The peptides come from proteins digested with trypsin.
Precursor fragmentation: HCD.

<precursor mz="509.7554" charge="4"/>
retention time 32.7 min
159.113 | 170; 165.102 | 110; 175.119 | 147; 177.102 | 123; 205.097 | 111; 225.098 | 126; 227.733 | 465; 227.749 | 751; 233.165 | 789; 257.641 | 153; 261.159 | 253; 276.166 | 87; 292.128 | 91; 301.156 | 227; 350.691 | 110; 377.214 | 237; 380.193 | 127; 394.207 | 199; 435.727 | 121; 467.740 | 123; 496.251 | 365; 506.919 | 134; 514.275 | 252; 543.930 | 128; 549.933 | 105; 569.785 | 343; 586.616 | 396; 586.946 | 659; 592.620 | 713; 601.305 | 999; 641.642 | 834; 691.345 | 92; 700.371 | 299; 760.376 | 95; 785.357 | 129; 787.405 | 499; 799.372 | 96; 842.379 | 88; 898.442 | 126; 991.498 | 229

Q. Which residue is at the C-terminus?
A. Arginine (R).

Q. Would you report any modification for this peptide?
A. No modification to report.

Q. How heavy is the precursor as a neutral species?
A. The expression (m/z − 1.00728) × 4 evaluates to 2034.992 Da.

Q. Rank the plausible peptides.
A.
1. LFQEHGSVFGFSVSHTTR, probability 99%

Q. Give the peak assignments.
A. [(601.305, "y5"), (641.642, "y17+++"), (233.165, "a2"), (592.620, "y16+++"), (787.405, "y7"), (496.251, "y9++"), (569.785, "y10++"), (700.371, "y6"), (261.159, "b2"), (514.275, "y4"), (377.214, "y3"), (991.498, "y9"), (301.156, "y5++"), (394.207, "y7++"), (257.641, "y4++"), (175.119, "y1"), (506.919, "y14+++"), (380.193, "y10+++"), (225.098, "internal SH"), (898.442, "b8"), (177.102, "internal FG-CO"), (467.740, "y8++"), (205.097, "internal FG"), (350.691, "y6++"), (549.933, "y15+++"), (799.372, "b7"), (691.345, "y13++"), (292.128, "internal GFS"), (276.166, "y2")]